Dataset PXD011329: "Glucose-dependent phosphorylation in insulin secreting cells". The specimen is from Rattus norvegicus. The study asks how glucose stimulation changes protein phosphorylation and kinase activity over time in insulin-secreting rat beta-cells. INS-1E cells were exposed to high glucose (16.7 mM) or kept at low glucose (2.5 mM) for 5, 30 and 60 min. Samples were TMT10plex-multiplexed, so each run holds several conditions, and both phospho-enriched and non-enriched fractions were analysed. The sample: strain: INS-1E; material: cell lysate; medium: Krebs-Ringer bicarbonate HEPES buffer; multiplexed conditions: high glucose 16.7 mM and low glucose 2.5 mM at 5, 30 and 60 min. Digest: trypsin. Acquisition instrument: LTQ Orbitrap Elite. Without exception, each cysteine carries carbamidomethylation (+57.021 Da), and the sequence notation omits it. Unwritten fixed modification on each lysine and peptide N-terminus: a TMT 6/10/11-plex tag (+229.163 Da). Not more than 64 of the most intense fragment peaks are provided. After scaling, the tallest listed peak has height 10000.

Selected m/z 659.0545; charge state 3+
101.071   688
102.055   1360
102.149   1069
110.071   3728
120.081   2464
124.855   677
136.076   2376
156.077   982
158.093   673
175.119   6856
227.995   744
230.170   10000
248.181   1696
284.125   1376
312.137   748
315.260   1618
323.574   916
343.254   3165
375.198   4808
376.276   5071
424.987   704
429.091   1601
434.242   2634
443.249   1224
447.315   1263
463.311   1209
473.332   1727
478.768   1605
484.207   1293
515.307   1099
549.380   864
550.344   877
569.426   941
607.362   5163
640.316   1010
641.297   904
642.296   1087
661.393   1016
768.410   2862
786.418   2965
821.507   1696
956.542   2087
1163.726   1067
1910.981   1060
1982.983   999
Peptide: AVDPSSVAVVTLGSSK
P(correct): 0.99
Modifications: only the fixed ones; Molecular formula: C81[13C]8H153N19[15N]2O28; Calculated mass: 1974.1403 Da; Precursor error: +0.7 ppm; Intensity explained: 37%; Bonds covered: 8 of 15; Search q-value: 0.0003; Protein match: Nuclear pore membrane glycoprotein 210 (Nup210, P11654); Measured neutral mass: 1974.142 Da
Ion assignments:
230.17	whole tag
376.28	y1
463.31	y2
515.31	b3
550.34	y3
607.36	y4
768.41	b6-H2O
786.42	b6
821.51	y6
956.54	b8